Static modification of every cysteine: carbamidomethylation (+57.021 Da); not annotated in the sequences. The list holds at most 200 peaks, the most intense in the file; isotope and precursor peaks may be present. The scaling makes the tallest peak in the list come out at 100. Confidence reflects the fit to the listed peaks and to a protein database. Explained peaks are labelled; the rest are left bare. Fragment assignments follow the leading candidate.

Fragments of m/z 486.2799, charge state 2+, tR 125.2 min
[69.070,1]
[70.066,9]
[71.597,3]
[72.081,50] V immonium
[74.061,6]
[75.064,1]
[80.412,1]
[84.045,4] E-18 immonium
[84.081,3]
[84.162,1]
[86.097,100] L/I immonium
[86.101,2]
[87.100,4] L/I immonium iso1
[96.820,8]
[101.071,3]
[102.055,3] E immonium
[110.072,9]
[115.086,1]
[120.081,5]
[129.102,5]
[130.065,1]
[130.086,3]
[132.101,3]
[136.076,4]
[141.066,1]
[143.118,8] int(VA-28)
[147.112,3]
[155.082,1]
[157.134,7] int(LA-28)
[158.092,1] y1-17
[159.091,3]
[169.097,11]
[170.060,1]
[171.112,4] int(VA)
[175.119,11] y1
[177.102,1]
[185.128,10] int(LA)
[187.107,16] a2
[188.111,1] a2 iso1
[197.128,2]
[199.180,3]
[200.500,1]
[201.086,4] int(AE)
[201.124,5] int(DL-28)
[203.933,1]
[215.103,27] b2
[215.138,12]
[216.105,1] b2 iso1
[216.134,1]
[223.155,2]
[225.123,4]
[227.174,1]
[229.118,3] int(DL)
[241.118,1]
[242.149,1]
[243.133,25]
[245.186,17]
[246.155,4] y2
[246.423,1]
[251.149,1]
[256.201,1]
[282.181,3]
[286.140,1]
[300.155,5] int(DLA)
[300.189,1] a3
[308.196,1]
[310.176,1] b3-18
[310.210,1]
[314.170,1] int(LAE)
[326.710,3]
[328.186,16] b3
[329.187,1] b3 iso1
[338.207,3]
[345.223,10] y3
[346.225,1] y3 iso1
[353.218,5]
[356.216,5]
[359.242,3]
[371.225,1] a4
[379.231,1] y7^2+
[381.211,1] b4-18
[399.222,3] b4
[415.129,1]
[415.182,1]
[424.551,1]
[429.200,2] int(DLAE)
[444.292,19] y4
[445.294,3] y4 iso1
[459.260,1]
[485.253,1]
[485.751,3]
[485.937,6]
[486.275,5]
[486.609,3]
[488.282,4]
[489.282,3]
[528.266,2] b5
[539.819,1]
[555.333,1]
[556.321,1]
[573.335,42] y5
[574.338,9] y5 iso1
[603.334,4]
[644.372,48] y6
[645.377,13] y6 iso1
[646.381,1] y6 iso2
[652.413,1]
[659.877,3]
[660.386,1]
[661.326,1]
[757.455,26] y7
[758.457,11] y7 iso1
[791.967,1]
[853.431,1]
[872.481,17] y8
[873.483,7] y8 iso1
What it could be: {"VDLAEVVAR": "confident, 99%"}
Modifications: none
Explained intensity: 69%
Bond coverage: 8 of 8
Observed mass: 970.545 Da
Termini: one end was not made by the enzyme

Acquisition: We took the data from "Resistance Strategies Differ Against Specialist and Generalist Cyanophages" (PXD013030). Conditions of this sample: organism: Synechococcus; treatment: cyanophage infection. Protease for the digest: trypsin. The instrument in this experiment was Q Exactive; ions were fragmented by HCD.